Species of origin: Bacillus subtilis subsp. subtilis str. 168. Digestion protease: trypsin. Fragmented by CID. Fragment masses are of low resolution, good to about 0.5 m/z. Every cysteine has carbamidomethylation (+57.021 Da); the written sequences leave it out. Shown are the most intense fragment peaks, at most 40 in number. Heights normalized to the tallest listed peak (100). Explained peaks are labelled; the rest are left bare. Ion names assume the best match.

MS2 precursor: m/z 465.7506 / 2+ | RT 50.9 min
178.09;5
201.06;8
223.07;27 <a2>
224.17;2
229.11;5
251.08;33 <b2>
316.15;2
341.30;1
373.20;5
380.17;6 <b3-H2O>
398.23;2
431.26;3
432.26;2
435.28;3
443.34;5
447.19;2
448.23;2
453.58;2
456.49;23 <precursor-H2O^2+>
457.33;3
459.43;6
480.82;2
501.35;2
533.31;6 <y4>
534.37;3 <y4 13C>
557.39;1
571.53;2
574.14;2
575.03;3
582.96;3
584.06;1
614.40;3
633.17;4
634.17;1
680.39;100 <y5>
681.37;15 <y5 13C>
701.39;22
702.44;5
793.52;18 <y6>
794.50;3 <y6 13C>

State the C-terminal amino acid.
That is arginine (R).

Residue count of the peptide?
The peptide is 7 residues long.

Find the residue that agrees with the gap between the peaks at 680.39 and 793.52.
The residue mass of leucine or isoleucine (L/I) is 113.08, which matches the gap of 113.13.

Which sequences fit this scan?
{"HIFTAWR": 0.98}

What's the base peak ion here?
The peak at m/z 680.39 belongs to y5, i.e. the last 5 residues (FTAWR), charge 1+.